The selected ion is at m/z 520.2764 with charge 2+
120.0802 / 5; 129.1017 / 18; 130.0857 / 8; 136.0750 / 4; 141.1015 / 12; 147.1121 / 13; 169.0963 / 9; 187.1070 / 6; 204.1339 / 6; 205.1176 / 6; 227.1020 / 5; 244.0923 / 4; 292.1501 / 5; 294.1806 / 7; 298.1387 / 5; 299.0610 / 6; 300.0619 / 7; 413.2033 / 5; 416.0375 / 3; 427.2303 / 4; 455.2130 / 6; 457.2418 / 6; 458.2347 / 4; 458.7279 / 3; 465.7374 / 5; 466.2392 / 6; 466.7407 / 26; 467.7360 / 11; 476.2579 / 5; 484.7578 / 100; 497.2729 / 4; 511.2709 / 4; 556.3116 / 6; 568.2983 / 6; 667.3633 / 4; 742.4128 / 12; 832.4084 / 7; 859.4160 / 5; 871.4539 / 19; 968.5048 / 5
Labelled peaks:
m/z 120.0802: immonium F
m/z 129.1017: y1-18
m/z 130.0857: y1-17
m/z 136.0750: immonium Y
m/z 141.1015: a2
m/z 147.1121: y1
m/z 169.0963: b2
m/z 227.1020: PE internal
m/z 294.1806: y2
m/z 298.1387: b3
m/z 413.2033: PEK[+58.0055] internal
m/z 457.2418: y3
m/z 484.7578: y7^2+
m/z 511.2709: p-18^2+
m/z 556.3116: y4
m/z 742.4128: y5
m/z 871.4539: y6
m/z 968.5048: y7
Match: APEK[+58.0055]VYFK, probability 75% or other, probability 25%
Measured neutral mass: 1038.538 Da

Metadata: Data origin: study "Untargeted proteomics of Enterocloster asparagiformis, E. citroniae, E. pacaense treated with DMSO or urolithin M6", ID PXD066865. Sample conditions: material: cell lysate; treatment: vehicle (DMSO); time: 4 h. The proteins underwent trypsin digestion. Recorded on Orbitrap Fusion.